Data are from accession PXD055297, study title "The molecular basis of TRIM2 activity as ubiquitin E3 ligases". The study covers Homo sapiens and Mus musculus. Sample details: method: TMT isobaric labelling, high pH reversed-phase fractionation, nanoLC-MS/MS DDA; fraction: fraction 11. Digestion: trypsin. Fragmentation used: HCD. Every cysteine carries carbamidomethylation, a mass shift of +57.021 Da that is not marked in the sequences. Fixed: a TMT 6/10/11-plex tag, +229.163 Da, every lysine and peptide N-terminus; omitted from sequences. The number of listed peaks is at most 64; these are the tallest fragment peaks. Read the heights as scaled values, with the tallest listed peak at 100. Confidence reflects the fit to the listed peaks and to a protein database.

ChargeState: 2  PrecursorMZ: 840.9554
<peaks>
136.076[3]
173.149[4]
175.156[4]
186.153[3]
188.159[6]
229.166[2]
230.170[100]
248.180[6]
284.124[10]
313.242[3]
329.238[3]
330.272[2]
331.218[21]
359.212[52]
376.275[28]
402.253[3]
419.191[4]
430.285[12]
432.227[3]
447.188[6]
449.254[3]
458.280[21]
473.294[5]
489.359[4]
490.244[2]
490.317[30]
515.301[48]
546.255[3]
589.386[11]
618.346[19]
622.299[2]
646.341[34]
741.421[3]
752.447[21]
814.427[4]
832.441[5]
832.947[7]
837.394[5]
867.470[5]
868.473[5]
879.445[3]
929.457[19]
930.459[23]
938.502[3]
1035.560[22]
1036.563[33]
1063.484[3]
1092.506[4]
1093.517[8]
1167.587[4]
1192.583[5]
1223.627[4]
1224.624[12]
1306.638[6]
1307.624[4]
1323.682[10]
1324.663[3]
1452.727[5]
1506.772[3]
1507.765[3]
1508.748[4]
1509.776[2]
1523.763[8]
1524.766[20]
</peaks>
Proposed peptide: EVGMPADYVNK (99%)
Monoisotopic mass: 1679.8958 Da | Bond coverage: 9 of 10 | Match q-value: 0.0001 | Order taken from the database: P5-A6
Explained peaks:
136.08 → imm Y
230.17 → whole tag
284.12 → int PAD
331.22 → a(1)
359.21 → b(1)
376.28 → y(1)
430.29 → a(2)
447.19 → int PADY
458.28 → b(2)
473.29 → y(2)-NH3
490.32 → y(2)
515.30 → b(3)
546.26 → int PADYV
589.39 → y(3)
618.35 → a(4)
646.34 → b(4)
752.45 → y(4)
814.43 → b(6)
832.44 → precursor-NH3^2+
832.95 → precursor-NH3^2+ isotope
867.47 → y(5)
868.47 → y(5) isotope
929.46 → b(7)
1035.56 → y(7)
1223.63 → y(9)